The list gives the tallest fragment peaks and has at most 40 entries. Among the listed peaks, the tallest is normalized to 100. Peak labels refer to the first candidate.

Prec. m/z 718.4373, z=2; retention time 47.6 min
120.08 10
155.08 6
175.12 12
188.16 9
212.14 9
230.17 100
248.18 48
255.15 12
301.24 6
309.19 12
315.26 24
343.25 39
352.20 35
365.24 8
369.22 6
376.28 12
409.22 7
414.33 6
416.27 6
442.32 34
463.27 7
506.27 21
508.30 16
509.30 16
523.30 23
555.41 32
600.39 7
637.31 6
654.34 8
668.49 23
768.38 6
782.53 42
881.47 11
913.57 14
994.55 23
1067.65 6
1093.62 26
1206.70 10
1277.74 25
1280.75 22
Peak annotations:
155.08,int PG
175.12,y1
230.17,cleaved tag
255.15,y2-NH3
315.26,a1
343.25,b1
352.20,y3-NH3
369.22,y3
409.22,y4-NH3
414.33,a2
442.32,b2
506.27,y5-NH3
523.30,y5
555.41,b3
637.31,y6-NH3
654.34,y6
668.49,b4
768.38,y7
782.53,b5
881.47,y8
913.57,b6
994.55,y9
1067.65,b8
1093.62,y10
Assignment: (tmt)-LVLLNMPGPPR, 99%
Modifications: a TMT 6/10/11-plex tag on the N-terminus
Elemental formula: C63[13C]4H115N16[15N]O15S
Precursor error: +1.2 ppm
Bond coverage: 8 of 10
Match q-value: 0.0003
Measured neutral mass: 1434.860 Da

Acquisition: The sample was sourced from Rattus norvegicus. Sample conditions: material: whole brain. The enzyme used for digestion was trypsin. Fragmentation was carried out by HCD, with Orbitrap Fusion as the instrument.